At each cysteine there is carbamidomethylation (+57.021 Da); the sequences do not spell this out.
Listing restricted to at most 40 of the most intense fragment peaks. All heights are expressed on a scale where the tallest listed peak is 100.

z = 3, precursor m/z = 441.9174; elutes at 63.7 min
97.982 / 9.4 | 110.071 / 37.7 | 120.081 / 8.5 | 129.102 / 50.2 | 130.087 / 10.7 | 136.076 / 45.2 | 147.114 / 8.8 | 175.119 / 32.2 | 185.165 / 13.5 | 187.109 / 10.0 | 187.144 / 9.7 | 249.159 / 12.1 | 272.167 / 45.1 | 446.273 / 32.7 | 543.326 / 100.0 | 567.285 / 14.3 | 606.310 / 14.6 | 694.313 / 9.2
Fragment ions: 175.119 -> y1, 446.273 -> y4, 543.326 -> y5, 272.167 -> y5^2+, 567.285 -> b5, 110.071 -> imm. H
Call: KHEATITPSAIR (confidence 90%)
Explained intensity: 56%
Backbone bonds with an ion: 4 of 11
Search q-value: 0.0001
Source protein: Large ribosomal subunit protein mL38 (mrpl-38, Q9BL86)
Measured neutral mass: 1322.730 Da
Residues the ladder does not order: K1-T5, I6-T7, S9-I11

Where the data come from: Sample species: Caenorhabditis elegans. Sample conditions: material: whole animals, neuronal proteins labelled by TurboID; genotype: pkc-1(nj3) loss of function; pan-neuronal TurboID; time: young adult; extract: streptavidin-enriched proteins, total peptides. Protease for the digest: trypsin. Which instrument and fragmentation? Q Exactive HF and HCD.